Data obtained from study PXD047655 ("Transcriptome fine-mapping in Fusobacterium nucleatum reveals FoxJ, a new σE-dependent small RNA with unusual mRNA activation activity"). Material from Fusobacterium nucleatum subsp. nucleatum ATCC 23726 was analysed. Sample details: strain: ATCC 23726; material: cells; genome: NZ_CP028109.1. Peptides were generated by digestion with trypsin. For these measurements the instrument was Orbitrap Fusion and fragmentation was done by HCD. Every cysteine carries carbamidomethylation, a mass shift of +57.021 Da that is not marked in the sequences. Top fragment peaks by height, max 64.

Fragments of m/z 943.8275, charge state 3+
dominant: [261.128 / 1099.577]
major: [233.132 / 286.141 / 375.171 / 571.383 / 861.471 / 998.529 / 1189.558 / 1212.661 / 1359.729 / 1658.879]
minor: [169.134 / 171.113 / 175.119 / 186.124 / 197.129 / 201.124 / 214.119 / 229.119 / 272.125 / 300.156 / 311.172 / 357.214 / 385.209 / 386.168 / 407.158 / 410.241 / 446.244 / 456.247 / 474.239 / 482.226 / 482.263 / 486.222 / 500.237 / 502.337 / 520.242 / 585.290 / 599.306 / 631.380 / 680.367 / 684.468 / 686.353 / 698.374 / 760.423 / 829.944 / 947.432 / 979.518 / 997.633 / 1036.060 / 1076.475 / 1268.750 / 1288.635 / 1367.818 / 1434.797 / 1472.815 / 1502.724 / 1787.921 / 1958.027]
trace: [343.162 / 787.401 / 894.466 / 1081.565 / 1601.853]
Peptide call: M(+15.99)LNVGDIIGLEGELFITHTEELTLR
How sure: 50%
Close rivals: M(+15.99)LNVGDIIGIEGELFITHTEELTLR - 50%
Leucine and isoleucine cannot be told apart here.
What each peak is (best match): 171.11 -> IG internal, 175.12 -> y1, 186.12 -> y3-H2O^2+, 197.13 -> b2-CH4SO, 214.12 -> NV internal, 233.13 -> a2, 261.13 -> b2, 272.13 -> VGD internal, 300.16 -> GLE internal, 311.17 -> b3-CH4SO, 375.17 -> b3, 386.17 -> NVGD internal, 410.24 -> b4-CH4SO, 446.24 -> a4, 474.24 -> b4, 502.34 -> y4, 631.38 -> y5, 680.37 -> y11^2+, 760.42 -> y6, 829.94 -> y14^2+, 861.47 -> y7, 894.47 -> y15^2+, 979.52 -> y17^2+, 998.53 -> y8, 1036.06 -> y18^2+, 1081.57 -> y9-H2O, 1099.58 -> y9, 1212.66 -> y10, 1359.73 -> y11, 1472.82 -> y12, 1601.85 -> y13, 1658.88 -> y14, 1787.92 -> y15, 1958.03 -> y17
Likely co-fragmented peptide: DLGVDVVLECTGFFTSK (2+, m/z 943.97): 229.12 -> b2, 286.14 -> b3, 385.21 -> b4, 482.26 -> y4, 500.24 -> b5, 599.31 -> b6, 686.35 -> y6, 698.37 -> b7, 787.40 -> y7, 947.43 -> y8, 1076.48 -> y9, 1189.56 -> y10, 1288.64 -> y11, 1502.72 -> y13